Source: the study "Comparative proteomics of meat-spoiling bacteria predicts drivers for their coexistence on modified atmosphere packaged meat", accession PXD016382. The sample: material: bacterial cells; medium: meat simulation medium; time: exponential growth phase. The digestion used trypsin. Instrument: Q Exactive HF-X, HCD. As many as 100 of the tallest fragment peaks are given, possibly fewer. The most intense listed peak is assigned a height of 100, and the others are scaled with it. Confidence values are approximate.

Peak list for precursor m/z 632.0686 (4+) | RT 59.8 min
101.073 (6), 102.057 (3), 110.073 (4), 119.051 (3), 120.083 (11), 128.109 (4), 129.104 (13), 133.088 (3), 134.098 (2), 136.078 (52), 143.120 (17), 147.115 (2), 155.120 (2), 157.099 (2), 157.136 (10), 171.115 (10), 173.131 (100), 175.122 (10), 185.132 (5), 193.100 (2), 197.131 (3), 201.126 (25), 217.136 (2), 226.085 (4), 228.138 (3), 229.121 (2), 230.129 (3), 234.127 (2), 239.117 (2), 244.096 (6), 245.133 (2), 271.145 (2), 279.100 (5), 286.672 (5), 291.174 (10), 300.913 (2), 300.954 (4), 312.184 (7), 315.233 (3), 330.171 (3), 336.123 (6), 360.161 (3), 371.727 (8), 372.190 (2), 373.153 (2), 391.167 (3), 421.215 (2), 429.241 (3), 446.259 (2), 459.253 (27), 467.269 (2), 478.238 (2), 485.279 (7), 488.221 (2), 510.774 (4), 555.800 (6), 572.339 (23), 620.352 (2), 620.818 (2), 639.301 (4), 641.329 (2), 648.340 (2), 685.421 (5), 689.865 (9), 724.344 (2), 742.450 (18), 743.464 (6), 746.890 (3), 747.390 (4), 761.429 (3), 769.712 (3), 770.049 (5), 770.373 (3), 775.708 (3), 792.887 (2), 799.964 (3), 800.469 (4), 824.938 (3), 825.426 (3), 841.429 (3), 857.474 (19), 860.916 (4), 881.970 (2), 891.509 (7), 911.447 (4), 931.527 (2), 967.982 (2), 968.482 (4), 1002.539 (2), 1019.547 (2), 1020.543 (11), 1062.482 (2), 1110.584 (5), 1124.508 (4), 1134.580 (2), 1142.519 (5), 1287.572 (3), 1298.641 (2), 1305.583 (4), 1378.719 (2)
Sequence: TVENFLTHVEN(deam)GYYDGLIFHR [0.95]
PTMs: deamidation on N11; Molecular formula: C116H165N29O35; Bond coverage: 14 of 20; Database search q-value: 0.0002; Protein: Peptidyl-prolyl cis-trans isomerase (BTBSAS_220004, A0A1D2LSK3); Residues: 38-58; Species: Brochothrix thermosphacta; Measured neutral mass: 2524.245 Da
Fragment annotation: 102.057 [Imm-E]; 110.073 [Imm-H]; 120.083 [Imm-F]; 136.078 [Imm-Y]; 143.120 [int GL-CO]; 171.115 [int GL]; 173.131 [a(2)]; 175.122 [y(1)]; 201.126 [b(2)]; 226.085 [int EN-H2O]; 229.121 [int VE]; 230.129 [y(3) 2+]; 239.117 [int TH]; 244.096 [int EN]; 279.100 [int YD]; 286.672 [y(4) 2+]; 312.184 [y(2)]; 330.171 [b(3)]; 336.123 [int N(deam)GY]; 371.727 [y(6) 2+]; 373.153 [int ENF-H2O]; 391.167 [int ENF]; 429.241 [y(7) 2+]; 459.253 [y(3)]; 510.774 [y(8) 2+]; 572.339 [y(4)]; 620.818 [y(10) 2+]; 685.421 [y(5)]; 742.450 [y(6)]; 775.708 [y(19) 3+]; 857.474 [y(7)]; 860.916 [y(14) 2+]; 911.447 [y(15) 2+]; 967.982 [y(16) 2+]; 1002.539 [y(8)-H2O]; 1020.543 [y(8)]